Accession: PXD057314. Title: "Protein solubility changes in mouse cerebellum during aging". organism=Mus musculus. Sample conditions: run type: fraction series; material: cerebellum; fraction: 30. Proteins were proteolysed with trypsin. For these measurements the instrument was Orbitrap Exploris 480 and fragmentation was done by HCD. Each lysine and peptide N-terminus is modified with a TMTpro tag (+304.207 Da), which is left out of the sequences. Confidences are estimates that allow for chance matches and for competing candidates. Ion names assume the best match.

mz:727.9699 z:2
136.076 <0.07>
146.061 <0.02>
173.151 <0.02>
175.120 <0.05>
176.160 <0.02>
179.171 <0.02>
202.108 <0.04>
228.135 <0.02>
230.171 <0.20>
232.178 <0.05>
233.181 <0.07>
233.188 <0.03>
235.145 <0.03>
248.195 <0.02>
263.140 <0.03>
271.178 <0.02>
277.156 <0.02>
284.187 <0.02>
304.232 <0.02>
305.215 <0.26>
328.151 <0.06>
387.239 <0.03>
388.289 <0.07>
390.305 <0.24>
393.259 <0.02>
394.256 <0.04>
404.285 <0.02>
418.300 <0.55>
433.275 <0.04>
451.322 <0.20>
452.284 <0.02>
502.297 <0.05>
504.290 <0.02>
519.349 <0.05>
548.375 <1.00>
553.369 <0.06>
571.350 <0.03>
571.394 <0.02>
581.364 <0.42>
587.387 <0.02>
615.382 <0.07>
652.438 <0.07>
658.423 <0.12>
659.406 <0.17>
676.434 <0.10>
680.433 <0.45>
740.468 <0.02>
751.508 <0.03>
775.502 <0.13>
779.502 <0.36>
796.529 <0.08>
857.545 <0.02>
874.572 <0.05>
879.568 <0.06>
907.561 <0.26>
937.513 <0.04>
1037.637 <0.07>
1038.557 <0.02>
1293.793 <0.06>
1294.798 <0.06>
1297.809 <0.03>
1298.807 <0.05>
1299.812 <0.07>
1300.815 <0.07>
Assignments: 451.322 [y1 +K], 548.375 [y2 +P], 676.434 [y3 +Q], 775.502 [y4 +V], 874.572 [y5 +V], 1037.637 [y6 +Y], 418.300 [b1 +I], 581.364 [b2 +Y], 680.433 [b3 +V], 779.502 [b4 +V], 907.561 [b5 +Q], 658.423 [y3-H2O], 659.406 [y3-NH3], 857.545 [y5-NH3], 390.305 [a1], 553.369 [a2], 652.438 [a3], 751.508 [a4], 879.568 [a5], 228.135 [VQ internal], 235.145 [YV-CO internal], 263.140 [YV internal], 136.076 [Y immonium], 305.215 [cleaved tag]
Best match: IYVVQPK - 99%
Mods: only the fixed ones
Chemical formula: C57[13C]14H117N11[15N]4O16
Theoretical neutral mass: 1453.9154 Da
Protein: C-Jun-amino-terminal kinase-interacting protein 4 (Spag9, Q58A65)
Position in protein: 1068-1074
Organism: Mus musculus
Measured neutral mass: 1453.925 Da
Order not shown by the fragments: none